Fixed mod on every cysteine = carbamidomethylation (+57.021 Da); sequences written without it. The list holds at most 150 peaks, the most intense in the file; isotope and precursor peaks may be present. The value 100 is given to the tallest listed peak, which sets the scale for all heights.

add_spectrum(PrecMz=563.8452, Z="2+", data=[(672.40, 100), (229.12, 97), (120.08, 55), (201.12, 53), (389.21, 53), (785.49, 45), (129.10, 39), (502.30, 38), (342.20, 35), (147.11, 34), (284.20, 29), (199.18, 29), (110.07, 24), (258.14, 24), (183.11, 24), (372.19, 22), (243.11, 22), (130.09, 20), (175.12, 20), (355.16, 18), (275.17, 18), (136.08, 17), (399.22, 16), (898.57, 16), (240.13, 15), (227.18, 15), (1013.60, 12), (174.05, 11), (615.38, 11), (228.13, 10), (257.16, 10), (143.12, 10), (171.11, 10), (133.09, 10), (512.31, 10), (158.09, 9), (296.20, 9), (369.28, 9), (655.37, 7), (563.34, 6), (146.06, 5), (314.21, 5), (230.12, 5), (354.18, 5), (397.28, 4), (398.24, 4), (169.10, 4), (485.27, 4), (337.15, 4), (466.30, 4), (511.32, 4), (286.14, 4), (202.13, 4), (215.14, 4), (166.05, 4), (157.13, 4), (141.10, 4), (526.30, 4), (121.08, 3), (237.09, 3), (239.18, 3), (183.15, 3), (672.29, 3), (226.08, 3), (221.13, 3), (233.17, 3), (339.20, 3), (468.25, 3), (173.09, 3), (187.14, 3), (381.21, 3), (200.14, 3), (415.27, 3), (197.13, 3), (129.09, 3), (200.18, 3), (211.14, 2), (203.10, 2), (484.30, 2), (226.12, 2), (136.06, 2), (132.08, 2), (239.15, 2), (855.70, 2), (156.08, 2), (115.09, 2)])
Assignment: IDILGLLNQK (99%)
Modified residues: none; Molecular formula: C51H91N13O15; Share of listed intensity explained: 70%; Backbone bonds with an ion: 9 of 9; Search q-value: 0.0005
Peak annotations:
129.10  y1-H2O
130.09  y1-NH3
143.12  int. LG-CO
147.11  y1
171.11  int. LG
199.18  int. IL-CO
200.14  int. LN-CO
200.18  int. IL-CO M+1
201.12  a2
202.13  a2 M+1
227.18  int. IL
228.13  int. LN
229.12  b2
230.12  b2 M+1
243.11  int. NQ
257.16  y2-H2O
258.14  y2-NH3
275.17  y2
284.20  int. ILG
314.21  a3
342.20  b3
372.19  y3-NH3
389.21  y3
397.28  int. ILGL
398.24  int. GLLN
399.22  int. DILG
485.27  y4-NH3
502.30  y4
512.31  b5
615.38  y5
655.37  y6-NH3
672.40  y6
785.49  y7
898.57  y8
1013.60  y9

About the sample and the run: Species in the dataset: Spodoptera frugiperda and Trichoplusia ni. Conditions of this sample: strain: Sf21; material: cells; extract: tryptic peptides, high pH reversed-phase prefractionated; method: MaxQuant Andromeda peak list, HCD FTMS. The digesting enzyme was trypsin. These are deconvoluted peaks, so an ion of higher charge, the precursor included, can appear at its 1+ m/z.